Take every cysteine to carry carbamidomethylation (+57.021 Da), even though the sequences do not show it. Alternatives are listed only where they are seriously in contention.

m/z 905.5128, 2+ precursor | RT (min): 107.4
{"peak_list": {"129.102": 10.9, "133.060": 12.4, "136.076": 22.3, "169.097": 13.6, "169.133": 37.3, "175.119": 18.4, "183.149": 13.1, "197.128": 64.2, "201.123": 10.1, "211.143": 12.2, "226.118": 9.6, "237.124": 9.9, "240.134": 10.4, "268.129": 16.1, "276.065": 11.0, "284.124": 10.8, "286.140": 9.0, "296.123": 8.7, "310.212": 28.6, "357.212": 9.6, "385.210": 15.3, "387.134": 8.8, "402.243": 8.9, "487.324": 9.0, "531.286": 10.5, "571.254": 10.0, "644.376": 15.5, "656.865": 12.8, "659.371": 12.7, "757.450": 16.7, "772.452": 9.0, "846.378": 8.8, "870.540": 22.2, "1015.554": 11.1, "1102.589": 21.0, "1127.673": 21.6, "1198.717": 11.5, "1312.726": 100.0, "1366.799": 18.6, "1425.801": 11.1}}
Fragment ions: y4 (487.324), y6 (659.371), y7 (772.452), y9 (1015.554), y10 (1102.589), y12 (1312.726), y12^2+ (656.865), y13 (1425.801), b3 (286.140), b4 (385.210), y1-H2O (129.102), b3-H2O (268.129), a4 (357.212), int. PVL (310.212)
Possible peptides:
1. STPVLPLSGWIGDNLLK | high, 99%
Modifications: none; Chemical formula: C84H136N20O24; Calculated mass: 1809.0036 Da; Cleavages seen: 8 of 16; From protein: Tr-type G domain-containing protein (PANT1444_LOCUS10410, A0A7S0ELL7); Position in protein: 200-216; Protein's organism: Phaeocystis antarctica; Observed mass: 1809.011 Da; Residues the ladder does not order: S1-P3, P6-L7, G9-W10, G12-D13, N14-K17
Probably co-isolated: DCVGAEVEAACADPAAGSIILLENLR, 3+, precursor 905.44. Ions: y1 (175.119), b2 (276.065), y3 (402.243), y4 (531.286), y5 (644.376), y6 (757.450), y7 (870.540), y10 (1127.673), y11 (1198.717), y13 (1366.799)

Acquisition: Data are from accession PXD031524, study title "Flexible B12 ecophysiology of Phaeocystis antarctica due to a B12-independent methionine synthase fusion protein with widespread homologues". Source species: Phaeocystis antarctica. Protein cleavage by trypsin. Mass spectrometer used: Q Exactive.